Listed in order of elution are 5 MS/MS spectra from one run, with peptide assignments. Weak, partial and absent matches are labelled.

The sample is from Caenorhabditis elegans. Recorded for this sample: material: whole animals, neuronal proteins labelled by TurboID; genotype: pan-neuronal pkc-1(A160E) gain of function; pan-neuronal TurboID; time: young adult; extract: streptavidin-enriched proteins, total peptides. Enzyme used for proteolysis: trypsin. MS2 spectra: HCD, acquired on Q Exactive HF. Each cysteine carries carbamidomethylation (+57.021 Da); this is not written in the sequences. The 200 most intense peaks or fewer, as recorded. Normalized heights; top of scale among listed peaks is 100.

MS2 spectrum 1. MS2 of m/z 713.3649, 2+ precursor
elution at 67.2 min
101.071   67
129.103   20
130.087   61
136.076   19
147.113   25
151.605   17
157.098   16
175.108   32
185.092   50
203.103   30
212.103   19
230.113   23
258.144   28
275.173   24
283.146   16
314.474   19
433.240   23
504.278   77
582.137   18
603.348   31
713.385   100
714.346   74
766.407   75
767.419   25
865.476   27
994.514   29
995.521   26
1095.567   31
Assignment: TTQTEVYVASAQK (very high, 99%)
Mods: none; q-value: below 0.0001; Species: Caenorhabditis elegans
Marked peaks: y5 (504.278) | y7 (766.407) | Q immonium (101.071) | y1-NH3 (130.087) | b2-H2O (185.092) | a2 (175.108) | y10 (1095.567) | y6 (603.348) | b2 (203.103) | y9 (994.514) | y2-NH3 (258.144) | y8 (865.476) | y9 13C (995.521) | y1 (147.113) | y2 (275.173) | int TQ (230.113) | y4 (433.240) | y1-H2O (129.103) | Y immonium (136.076) | int TQ-H2O (212.103)

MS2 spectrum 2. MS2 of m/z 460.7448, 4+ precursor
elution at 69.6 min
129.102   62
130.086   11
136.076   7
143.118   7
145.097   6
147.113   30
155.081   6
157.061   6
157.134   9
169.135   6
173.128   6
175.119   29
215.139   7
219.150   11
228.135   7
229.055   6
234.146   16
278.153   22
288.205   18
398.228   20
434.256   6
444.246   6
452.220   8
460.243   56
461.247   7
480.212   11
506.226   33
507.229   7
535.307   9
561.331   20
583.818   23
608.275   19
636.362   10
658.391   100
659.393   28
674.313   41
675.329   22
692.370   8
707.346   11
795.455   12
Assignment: SDKLETGSNIHPTATIR (high, 90%)
Mods: none; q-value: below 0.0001; Species: Caenorhabditis elegans
Marked peaks: y6 (658.391) | y1 (175.119) | y6 13C (659.393) | y11^2 (583.818) | y7^2 (398.228) | y5 (561.331) | y2 (288.205) | y7 (795.455) | b4 (444.246)
Further peaks fit a co-eluting peptide: KFDDPAVQSDMK (3+), giving y1 (147.113) | y2 (278.153) | y4 (480.212) | b4 (506.226) | y5 (608.275) | b6 (674.313) | y6 (707.346)

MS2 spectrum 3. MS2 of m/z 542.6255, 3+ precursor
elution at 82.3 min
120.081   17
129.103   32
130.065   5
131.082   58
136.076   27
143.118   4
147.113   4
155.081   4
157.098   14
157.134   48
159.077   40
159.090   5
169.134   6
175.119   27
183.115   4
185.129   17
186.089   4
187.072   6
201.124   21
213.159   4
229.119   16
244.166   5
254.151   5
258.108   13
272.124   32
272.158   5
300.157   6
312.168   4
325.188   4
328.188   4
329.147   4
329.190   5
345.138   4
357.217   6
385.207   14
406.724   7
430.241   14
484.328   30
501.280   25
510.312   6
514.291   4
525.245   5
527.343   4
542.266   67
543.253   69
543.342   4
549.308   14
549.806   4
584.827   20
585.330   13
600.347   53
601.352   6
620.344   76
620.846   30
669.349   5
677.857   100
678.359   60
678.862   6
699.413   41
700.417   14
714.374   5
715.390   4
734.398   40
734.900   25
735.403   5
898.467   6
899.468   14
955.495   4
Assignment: SAIDAAAQEELPVRR (very high, 99%)
Mods: none; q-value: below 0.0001; Species: Caenorhabditis elegans
Marked peaks: y12^2 (677.857) | y11^2 (620.344) | y12^2 13C (678.359) | a2 (131.082) | int AI-CO (157.134) | y13^2 (734.398) | b2 (159.077) | y11^2 13C (620.846) | y1 (175.119) | y13^2 13C (734.900) | int ID-CO (201.124) | y10^2 (584.827) | int AI (185.129) | int ID (229.119) | y9^2 (549.308) | int QE (258.108) | y10^2 13C (585.330) | y4-NH3 (510.312) | y12^2 13C2 (678.862) | int AID (300.157) | int DA (187.072) | b3 (272.158) | y13^2 13C2 (735.403) | a3 (244.166) | y12-NH3^2 (669.349) | b3-H2O (254.151) | int AQE (329.147) | y4 (527.343) | y9^2 13C (549.806)

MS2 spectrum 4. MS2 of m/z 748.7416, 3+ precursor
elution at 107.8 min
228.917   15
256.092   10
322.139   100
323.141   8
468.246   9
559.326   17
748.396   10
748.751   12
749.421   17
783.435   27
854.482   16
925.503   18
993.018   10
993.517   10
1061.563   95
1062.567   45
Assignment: ARLELAEAHNTIHSLEAQLK (low, 60%)
Marked peaks: b7 (783.435) | y8 (925.503) | b8 (854.482) | b18^2 (993.018) | b18^2 13C (993.517)

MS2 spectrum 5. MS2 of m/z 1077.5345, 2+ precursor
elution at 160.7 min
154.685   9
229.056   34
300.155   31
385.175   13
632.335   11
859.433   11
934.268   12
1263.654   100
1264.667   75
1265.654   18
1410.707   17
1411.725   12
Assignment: LADVSEEFPPFAVADMLFR (low, 60%)
Marked peaks: y11 (1263.654) | y11 13C (1264.667) | b3 (300.155) | y12 (1410.707) | y11^2 (632.335)